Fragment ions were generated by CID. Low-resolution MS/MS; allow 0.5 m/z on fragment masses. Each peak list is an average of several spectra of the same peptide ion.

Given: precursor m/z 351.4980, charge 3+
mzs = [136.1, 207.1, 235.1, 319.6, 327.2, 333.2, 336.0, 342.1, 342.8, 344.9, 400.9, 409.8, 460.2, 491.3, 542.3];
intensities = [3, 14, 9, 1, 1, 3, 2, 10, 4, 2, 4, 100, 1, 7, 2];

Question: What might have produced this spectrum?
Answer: AYFETEHR - 0.99

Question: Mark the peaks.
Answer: 542.3 [y4]; 336.0 [y5(2+)]; 409.8 [y6(2+)]; 491.3 [y7(2+)]; 235.1 [b2]; 400.9 [y6-H2O(2+)]; 207.1 [a2]; 136.1 [immonium Y]

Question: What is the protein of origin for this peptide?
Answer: Eukaryotic peptide chain release factor GTP-binding subunit (sup35, O74718), residues 309 to 316.